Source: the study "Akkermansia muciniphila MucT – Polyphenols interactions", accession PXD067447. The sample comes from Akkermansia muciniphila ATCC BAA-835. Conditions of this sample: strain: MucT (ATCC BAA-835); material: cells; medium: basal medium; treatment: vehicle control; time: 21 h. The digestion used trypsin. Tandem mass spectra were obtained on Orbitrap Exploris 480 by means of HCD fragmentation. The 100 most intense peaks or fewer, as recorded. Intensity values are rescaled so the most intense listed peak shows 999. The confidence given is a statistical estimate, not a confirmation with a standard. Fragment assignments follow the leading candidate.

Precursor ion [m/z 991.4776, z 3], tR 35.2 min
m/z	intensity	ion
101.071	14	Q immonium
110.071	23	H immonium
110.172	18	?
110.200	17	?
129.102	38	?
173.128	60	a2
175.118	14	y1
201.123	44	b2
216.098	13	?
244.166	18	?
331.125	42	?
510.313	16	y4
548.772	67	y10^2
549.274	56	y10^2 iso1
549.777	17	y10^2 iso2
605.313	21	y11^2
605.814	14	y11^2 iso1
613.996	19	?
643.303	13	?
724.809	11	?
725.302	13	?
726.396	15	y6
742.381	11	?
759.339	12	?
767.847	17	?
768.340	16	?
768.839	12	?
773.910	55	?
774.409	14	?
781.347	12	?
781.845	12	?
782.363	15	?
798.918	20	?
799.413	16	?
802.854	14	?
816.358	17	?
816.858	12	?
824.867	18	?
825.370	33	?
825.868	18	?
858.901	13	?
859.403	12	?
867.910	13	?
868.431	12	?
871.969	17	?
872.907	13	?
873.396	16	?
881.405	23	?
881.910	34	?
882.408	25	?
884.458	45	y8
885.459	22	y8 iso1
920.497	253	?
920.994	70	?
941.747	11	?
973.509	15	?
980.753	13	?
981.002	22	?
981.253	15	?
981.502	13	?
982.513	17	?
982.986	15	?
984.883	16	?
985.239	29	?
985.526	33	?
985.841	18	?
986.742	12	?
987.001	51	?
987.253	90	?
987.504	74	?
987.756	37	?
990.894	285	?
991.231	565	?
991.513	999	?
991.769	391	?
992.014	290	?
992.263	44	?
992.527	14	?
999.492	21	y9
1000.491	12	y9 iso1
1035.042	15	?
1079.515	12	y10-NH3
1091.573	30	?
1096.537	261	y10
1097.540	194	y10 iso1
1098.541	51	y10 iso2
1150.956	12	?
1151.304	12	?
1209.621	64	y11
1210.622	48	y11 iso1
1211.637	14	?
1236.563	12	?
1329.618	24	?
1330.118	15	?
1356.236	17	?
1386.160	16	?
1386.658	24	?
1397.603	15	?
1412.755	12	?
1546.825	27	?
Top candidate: SILDACFRDNVQACNILPDGTSEHVVR - 90%
Modified residues: none | Elemental formula: C125H202N38O42S2 | Backbone bonds with an ion: 8 of 26 | Species: Akkermansia muciniphila